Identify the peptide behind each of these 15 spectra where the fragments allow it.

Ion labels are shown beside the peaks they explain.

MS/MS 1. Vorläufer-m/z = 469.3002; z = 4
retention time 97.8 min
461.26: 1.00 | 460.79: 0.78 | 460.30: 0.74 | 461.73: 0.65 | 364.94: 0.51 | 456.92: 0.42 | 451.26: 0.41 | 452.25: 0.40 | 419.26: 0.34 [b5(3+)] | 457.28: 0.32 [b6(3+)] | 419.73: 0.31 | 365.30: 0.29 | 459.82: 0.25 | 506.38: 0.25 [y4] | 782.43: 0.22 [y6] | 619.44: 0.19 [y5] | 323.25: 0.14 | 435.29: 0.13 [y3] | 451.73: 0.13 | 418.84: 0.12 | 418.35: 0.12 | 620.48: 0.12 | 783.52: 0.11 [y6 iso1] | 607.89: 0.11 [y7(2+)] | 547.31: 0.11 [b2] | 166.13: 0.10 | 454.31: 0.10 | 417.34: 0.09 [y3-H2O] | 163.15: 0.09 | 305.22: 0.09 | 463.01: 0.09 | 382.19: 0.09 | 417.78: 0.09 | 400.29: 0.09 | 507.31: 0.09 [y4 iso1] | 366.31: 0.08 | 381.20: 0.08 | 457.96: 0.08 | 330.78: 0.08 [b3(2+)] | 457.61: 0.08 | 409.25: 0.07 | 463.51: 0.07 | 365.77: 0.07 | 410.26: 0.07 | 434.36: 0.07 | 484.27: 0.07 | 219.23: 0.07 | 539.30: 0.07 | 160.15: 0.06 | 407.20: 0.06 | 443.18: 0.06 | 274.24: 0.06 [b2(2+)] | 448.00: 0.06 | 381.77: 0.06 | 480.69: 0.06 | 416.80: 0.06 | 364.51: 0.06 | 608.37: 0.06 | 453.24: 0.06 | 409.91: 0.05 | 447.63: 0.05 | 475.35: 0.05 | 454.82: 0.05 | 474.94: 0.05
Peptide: NK[+304.2054]LK[+304.2054]YLAFLR 0.95

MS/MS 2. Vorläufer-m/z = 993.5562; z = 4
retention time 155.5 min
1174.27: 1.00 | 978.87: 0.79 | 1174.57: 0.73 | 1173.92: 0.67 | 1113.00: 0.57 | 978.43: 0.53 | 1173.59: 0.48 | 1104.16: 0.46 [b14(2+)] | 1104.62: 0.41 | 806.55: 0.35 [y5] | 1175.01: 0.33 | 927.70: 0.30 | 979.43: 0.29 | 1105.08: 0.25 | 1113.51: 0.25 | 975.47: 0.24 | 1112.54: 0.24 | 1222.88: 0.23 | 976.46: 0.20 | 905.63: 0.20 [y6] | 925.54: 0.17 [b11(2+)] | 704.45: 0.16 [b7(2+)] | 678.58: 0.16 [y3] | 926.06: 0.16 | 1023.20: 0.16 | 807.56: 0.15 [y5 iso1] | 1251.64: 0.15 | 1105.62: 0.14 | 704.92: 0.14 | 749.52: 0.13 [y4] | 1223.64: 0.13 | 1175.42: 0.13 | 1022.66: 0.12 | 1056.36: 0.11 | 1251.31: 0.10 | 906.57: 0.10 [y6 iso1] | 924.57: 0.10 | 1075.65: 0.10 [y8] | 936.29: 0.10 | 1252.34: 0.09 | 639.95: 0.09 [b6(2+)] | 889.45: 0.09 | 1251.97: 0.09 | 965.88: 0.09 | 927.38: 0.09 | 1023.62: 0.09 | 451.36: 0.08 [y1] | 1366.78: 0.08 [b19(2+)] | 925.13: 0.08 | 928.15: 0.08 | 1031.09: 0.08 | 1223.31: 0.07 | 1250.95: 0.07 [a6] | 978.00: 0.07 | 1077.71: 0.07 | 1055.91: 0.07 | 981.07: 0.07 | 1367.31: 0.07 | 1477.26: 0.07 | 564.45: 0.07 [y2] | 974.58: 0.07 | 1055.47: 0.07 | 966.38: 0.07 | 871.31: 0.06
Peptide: [+304.2054]-K[+304.2054]LDVTIEPSEEPLFPADELYGIVGANLK[+304.2054] isolated at M+1 0.90

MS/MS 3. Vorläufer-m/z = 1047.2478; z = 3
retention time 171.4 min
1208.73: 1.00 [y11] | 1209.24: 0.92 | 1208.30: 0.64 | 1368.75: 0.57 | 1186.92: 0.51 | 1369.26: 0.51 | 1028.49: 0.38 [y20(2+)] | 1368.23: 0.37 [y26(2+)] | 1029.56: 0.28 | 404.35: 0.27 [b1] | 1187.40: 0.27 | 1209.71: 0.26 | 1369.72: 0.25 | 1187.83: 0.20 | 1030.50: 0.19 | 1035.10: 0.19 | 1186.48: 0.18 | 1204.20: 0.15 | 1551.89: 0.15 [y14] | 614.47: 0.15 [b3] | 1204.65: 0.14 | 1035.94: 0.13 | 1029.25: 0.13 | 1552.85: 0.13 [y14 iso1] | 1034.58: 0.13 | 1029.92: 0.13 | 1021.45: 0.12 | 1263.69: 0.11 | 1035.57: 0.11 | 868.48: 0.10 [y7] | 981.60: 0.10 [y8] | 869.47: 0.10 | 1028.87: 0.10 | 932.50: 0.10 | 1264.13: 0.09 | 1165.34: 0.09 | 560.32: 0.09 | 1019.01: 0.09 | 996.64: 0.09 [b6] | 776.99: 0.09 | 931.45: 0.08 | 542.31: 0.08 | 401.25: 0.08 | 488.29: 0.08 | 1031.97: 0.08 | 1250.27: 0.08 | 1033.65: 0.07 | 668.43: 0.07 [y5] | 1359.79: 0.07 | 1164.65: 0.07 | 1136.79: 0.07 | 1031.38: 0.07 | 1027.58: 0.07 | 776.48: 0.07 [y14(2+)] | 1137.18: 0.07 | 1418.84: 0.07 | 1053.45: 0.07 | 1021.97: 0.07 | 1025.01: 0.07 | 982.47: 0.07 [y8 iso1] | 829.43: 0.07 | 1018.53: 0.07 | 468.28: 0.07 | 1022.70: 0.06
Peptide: [+304.2054]-VPIPWVSGTSASTPVFGGILSLINEHR isolated at M+1 0.90

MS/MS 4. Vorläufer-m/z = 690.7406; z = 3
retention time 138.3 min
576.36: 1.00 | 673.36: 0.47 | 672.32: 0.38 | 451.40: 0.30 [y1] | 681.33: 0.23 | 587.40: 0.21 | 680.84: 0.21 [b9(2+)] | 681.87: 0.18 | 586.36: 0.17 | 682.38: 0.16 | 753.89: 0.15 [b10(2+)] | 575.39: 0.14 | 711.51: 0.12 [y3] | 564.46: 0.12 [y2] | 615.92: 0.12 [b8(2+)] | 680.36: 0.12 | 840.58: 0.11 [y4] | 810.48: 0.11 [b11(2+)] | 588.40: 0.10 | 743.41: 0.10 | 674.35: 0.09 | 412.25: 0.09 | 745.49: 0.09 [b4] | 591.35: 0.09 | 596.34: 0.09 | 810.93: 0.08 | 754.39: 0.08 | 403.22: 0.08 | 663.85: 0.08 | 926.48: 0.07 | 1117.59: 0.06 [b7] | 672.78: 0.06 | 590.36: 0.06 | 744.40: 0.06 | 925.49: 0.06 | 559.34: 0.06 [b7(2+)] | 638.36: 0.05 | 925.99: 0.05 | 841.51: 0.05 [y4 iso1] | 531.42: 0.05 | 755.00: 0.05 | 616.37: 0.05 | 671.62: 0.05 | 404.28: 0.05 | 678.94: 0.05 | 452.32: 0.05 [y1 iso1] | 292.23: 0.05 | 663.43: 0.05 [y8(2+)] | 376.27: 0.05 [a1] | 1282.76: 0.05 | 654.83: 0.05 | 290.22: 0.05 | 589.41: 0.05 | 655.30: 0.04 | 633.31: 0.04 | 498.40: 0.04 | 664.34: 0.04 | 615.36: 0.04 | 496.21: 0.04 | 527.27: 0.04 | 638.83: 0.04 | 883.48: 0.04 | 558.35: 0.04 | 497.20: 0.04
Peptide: [+304.2054]-VDLLN[+0.9840]QEIEFLK[+304.2054] 0.45 or [+304.2054]-VDLLNQ[+0.9840]EIEFLK[+304.2054] 0.45

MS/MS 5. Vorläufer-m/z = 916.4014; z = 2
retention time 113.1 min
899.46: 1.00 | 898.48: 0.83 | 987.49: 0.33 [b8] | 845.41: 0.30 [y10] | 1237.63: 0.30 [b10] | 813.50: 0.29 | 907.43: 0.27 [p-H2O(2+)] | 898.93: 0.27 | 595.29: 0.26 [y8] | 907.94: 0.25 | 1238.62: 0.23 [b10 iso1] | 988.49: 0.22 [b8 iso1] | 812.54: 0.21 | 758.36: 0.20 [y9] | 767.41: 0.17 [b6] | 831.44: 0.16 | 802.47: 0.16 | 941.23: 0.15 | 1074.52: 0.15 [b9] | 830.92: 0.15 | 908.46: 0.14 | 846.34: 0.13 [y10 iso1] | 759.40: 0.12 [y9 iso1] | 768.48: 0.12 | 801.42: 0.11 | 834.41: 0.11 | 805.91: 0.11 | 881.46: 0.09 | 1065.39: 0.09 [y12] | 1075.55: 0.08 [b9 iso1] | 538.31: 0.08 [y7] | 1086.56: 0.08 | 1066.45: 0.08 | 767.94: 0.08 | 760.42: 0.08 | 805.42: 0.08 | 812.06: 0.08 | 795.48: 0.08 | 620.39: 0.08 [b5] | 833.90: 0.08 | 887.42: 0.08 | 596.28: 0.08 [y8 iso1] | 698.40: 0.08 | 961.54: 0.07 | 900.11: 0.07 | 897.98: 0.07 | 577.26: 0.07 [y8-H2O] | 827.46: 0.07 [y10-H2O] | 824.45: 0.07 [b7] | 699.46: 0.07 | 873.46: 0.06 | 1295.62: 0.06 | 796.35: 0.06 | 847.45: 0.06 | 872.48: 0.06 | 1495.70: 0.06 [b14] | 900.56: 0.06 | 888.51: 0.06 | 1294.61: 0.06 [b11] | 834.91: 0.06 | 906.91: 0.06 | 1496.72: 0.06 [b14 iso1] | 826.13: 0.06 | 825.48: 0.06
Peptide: [+304.2054]-GGGGSFGYSYGGGSGGGF 0.90

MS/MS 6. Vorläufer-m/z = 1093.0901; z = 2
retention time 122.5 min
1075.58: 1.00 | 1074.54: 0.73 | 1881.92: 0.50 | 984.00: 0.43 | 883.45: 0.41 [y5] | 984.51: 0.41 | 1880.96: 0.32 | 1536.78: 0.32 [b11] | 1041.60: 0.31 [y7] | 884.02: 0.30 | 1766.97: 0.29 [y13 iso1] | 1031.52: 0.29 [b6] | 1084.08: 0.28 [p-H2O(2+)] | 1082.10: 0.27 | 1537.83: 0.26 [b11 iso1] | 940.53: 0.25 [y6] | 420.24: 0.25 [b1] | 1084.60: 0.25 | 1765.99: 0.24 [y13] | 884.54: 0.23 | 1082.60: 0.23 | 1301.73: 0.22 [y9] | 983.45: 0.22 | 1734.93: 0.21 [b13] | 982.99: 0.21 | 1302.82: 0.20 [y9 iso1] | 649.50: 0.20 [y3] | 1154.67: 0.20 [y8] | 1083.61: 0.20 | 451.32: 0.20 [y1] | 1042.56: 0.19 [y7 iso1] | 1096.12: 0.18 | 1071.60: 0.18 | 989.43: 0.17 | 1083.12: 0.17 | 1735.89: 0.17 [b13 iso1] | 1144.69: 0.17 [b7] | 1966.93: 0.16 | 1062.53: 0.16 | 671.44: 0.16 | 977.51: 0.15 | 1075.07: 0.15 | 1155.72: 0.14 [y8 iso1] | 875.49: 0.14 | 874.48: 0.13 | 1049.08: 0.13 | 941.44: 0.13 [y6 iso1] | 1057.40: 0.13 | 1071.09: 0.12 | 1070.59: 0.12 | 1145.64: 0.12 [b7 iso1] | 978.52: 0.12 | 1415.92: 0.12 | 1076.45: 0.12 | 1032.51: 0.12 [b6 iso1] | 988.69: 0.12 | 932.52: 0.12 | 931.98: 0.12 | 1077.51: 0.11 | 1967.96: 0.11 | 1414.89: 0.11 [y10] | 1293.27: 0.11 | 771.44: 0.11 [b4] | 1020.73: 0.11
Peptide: [+304.2054]-DTSYLFITGPDVVK[+304.2054] + a sodium ion in place of a proton (+21.982 Da) (site open) 0.90

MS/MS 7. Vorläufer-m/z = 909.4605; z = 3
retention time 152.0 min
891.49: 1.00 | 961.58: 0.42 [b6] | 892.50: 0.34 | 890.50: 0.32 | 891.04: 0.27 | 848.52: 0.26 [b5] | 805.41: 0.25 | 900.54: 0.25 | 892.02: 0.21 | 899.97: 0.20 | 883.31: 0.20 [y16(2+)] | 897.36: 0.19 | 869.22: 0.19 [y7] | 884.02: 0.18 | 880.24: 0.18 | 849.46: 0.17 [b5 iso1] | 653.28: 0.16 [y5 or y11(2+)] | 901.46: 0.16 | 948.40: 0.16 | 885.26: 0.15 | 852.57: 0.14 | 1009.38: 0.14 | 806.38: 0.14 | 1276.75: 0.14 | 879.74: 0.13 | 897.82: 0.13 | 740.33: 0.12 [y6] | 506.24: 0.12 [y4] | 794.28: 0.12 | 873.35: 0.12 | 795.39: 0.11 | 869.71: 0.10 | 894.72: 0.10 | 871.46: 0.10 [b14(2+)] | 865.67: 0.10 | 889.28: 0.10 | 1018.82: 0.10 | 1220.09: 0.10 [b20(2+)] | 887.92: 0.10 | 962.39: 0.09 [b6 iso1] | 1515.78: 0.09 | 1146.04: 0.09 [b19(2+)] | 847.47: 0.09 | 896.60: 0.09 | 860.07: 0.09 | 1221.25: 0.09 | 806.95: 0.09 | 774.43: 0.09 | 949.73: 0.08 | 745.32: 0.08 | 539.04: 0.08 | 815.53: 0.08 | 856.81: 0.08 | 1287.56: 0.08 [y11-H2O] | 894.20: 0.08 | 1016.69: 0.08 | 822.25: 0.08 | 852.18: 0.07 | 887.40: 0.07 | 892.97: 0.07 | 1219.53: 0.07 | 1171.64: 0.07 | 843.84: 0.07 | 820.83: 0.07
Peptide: [+304.2054]-ETVTILPGASFFSSDESFAM[+15.9949]IR isolated at M+1 0.90

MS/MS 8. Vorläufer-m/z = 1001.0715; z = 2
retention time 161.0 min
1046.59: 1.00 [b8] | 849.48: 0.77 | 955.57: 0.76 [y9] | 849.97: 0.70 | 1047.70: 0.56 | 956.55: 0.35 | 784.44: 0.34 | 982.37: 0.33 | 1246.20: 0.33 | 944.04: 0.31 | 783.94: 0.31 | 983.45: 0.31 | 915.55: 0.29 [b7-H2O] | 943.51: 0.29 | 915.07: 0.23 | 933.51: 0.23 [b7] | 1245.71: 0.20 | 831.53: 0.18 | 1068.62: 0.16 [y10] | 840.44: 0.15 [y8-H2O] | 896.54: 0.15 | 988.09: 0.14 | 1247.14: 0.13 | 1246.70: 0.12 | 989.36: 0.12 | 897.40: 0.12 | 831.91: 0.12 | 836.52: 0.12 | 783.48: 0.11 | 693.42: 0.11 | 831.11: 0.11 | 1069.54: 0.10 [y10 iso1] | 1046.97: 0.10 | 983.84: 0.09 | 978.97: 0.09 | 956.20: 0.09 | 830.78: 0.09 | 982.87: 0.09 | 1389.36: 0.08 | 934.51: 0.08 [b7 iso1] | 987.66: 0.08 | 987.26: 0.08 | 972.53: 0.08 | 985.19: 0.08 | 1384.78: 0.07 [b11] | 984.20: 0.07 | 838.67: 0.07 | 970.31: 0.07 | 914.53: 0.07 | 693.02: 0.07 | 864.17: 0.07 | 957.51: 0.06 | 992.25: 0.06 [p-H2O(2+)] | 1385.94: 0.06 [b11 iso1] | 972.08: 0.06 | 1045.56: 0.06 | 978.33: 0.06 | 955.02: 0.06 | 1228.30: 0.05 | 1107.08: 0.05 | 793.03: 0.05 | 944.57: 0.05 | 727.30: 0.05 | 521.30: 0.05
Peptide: [+304.2054]-NVTASGVIPQISLIMGP 0.60

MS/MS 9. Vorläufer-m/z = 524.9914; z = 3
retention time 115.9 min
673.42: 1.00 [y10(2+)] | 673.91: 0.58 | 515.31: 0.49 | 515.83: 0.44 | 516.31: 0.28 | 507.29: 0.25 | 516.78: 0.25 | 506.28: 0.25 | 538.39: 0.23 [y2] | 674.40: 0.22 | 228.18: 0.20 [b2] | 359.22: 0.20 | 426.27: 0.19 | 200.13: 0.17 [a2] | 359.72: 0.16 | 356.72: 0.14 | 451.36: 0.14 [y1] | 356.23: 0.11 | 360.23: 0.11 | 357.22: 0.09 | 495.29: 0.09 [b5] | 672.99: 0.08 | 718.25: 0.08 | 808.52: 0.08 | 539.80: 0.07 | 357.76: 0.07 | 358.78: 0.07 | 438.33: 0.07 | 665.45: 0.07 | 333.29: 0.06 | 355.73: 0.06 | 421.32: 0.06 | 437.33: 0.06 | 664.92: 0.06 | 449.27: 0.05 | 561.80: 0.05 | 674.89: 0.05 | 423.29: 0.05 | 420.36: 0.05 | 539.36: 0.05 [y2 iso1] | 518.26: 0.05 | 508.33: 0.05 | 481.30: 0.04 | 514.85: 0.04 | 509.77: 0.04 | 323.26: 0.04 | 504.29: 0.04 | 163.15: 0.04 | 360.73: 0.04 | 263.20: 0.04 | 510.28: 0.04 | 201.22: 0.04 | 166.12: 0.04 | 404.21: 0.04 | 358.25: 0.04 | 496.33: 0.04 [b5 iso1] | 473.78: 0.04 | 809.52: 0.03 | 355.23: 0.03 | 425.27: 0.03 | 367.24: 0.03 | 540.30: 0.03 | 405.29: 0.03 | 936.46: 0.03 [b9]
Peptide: NIPGITLLNVSK[+304.2054] 0.30

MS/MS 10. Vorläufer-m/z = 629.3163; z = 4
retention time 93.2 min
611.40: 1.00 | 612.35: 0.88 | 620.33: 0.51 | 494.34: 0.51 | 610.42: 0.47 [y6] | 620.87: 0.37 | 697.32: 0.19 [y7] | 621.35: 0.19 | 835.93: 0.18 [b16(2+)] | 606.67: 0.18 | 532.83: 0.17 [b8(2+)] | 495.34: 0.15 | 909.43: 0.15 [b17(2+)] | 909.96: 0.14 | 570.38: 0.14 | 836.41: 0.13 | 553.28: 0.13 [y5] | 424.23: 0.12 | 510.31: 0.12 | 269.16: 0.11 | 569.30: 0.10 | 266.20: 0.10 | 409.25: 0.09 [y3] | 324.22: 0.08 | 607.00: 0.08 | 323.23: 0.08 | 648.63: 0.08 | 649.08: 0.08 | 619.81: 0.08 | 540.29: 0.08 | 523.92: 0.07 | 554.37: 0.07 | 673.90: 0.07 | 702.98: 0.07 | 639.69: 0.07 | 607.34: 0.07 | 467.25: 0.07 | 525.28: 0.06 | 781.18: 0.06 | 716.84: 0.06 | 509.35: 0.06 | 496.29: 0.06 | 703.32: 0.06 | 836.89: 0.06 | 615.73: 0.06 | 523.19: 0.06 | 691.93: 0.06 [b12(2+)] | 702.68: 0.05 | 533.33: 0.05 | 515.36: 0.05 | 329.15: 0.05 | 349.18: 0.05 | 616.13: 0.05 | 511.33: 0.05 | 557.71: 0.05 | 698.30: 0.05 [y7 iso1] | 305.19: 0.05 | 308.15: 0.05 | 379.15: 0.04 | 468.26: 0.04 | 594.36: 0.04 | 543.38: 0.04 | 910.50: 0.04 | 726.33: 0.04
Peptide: ISSSK[+304.2054]GSLGGGFSSGGFSGGSFSR 0.90

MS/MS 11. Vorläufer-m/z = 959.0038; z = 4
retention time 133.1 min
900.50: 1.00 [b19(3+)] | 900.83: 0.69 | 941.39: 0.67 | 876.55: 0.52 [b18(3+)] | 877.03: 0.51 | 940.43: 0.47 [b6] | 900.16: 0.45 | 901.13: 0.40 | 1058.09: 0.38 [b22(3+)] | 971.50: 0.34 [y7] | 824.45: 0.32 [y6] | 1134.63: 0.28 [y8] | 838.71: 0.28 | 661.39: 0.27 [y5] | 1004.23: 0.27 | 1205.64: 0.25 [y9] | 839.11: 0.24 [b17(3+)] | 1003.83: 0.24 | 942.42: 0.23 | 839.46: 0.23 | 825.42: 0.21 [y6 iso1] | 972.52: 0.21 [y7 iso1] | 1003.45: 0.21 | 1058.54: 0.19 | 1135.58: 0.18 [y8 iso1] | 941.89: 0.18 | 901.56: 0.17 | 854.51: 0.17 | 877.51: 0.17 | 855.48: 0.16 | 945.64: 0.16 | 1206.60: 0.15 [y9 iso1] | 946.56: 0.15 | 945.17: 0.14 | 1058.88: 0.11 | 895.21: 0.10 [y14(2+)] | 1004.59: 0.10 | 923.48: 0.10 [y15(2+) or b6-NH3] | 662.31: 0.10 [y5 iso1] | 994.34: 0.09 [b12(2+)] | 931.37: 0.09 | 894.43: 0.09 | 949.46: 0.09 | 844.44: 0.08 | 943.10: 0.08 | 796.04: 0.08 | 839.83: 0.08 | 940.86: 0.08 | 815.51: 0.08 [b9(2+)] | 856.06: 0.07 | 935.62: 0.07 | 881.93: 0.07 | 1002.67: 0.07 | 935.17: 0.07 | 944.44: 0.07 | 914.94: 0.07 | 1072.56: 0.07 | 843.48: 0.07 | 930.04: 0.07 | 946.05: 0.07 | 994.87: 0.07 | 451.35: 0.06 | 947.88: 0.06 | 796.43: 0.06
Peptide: [+304.2054]-EGIHAQQK[+304.2054]EPM[+15.9949]IGVNQELAYFYPELFR isolated at M+1 0.60 or [+304.2054]-EGIHAQ[+0.9840]QK[+304.2054]EPM[+15.9949]IGVNQELAYFYPELFR 0.05

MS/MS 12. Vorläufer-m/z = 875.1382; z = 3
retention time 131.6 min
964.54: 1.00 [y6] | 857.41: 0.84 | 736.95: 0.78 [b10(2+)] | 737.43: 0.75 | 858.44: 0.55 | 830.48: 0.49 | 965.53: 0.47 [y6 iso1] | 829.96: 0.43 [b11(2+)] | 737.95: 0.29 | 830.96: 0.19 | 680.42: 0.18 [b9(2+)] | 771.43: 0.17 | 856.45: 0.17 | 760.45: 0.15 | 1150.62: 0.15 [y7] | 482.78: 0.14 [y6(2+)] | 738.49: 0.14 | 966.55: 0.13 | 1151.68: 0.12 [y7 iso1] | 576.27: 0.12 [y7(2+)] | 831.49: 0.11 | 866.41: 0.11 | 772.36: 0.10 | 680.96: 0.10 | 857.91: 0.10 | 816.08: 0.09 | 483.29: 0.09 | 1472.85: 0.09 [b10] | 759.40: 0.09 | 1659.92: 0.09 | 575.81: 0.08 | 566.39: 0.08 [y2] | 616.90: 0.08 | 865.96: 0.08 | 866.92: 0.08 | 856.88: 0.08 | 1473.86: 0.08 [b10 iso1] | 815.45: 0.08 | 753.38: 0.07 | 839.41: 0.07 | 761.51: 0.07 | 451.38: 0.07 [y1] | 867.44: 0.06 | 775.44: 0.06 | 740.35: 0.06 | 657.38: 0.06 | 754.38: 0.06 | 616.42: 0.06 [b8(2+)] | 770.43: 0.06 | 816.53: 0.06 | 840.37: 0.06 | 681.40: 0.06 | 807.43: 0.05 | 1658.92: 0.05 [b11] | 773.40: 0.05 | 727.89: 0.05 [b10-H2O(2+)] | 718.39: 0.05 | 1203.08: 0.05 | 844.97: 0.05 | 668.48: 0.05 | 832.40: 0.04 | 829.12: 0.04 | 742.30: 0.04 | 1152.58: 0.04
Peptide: [+304.2054]-VELSEQQLQLWPSDVDK[+304.2054] isolated at M+1 0.35 or [+304.2054]-VELSEQQLQ[+0.9840]LWPSDVDK[+304.2054] 0.20 or [+304.2054]-VELSEQ[+0.9840]QLQLWPSDVDK[+304.2054] 0.15 or [+304.2054]-VELSEQQ[+0.9840]LQLWPSDVDK[+304.2054] 0.10

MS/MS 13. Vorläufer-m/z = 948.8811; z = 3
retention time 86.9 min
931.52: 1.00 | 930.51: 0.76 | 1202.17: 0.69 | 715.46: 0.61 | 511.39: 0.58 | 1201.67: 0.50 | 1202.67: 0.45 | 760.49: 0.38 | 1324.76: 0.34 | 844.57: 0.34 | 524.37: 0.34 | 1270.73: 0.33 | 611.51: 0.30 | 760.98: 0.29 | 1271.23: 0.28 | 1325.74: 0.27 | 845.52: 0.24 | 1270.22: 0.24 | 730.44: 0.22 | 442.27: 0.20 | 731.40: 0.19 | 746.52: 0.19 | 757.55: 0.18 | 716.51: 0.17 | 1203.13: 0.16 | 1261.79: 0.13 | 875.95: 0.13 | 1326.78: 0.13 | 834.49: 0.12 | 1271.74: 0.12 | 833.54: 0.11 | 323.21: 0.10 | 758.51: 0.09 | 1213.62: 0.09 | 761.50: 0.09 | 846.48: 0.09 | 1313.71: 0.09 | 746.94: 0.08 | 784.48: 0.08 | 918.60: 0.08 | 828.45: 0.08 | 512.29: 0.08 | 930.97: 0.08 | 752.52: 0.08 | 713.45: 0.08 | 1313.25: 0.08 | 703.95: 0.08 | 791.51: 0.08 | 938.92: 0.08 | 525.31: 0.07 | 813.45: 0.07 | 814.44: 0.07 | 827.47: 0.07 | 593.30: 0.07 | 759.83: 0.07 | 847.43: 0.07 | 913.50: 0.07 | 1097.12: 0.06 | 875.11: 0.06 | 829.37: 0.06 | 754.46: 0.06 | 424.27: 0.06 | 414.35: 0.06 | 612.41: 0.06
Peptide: no peptide assigned

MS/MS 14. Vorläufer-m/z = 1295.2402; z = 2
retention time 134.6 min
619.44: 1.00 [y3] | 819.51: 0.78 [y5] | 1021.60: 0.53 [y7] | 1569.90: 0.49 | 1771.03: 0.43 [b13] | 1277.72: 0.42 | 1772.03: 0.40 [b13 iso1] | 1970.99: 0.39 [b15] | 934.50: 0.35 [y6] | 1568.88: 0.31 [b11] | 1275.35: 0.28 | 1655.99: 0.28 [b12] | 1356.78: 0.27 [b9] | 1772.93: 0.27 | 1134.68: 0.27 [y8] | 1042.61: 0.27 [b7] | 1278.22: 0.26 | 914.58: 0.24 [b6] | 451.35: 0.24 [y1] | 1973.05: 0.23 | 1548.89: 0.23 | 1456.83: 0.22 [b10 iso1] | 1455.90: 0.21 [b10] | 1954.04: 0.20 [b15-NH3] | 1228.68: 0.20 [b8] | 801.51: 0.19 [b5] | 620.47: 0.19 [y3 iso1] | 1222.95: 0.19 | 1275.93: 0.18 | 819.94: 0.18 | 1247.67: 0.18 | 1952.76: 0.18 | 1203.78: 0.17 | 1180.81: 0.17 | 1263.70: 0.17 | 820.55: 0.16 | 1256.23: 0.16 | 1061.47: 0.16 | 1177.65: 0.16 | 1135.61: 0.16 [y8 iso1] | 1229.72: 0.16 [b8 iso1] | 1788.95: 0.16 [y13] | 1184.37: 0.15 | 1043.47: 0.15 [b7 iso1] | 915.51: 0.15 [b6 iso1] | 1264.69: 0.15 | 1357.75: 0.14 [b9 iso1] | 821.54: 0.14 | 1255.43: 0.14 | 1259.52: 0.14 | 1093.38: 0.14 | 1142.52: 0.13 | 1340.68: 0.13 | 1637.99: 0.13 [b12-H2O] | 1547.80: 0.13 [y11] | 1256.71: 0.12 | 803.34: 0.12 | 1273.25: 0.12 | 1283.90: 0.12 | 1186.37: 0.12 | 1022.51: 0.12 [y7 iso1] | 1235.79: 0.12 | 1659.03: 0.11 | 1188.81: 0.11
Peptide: [+304.2054]-SPAQILQWQVLSN[+0.9840]TVPAK[+304.2054] 0.99

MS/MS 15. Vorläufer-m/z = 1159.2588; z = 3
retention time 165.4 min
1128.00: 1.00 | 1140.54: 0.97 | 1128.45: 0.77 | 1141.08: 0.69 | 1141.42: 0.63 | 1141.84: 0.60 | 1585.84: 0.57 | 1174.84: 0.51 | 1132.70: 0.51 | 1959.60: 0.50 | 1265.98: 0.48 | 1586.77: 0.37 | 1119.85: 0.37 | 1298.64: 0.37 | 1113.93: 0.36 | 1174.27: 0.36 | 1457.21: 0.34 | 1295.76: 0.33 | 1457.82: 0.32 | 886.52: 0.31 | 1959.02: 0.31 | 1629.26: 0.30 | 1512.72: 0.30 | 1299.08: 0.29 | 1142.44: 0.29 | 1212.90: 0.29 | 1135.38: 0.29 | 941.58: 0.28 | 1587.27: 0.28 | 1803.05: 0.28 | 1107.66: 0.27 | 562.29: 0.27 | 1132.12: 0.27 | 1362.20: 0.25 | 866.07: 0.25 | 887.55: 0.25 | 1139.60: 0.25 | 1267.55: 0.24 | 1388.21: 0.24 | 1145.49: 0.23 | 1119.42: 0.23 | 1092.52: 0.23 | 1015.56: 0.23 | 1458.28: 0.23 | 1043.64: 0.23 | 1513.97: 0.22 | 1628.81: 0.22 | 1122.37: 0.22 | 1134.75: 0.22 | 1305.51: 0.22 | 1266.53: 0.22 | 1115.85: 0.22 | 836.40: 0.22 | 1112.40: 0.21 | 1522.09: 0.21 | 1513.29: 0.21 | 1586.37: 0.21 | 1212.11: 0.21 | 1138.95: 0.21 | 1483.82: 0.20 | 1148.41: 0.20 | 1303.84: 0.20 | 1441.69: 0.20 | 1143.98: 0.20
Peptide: none found

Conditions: The sample was sourced from Homo sapiens. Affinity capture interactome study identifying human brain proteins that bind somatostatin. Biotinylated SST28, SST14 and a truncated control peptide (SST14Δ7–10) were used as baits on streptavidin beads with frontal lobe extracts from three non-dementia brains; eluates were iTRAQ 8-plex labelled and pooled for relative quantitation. Experimental condition: material: brain frontal lobe extract; clinical group: non-dementia postmortem; extract: streptavidin affinity capture eluate with biotinylated somatostatin peptide baits; mixed baits: SST28, SST14, SST14Δ7–10 control. The digesting enzyme was trypsin. The mass spectrometer used was Orbitrap Fusion ETD, with CID as the fragmentation method. Expect fragment mass errors of up to 0.5 m/z.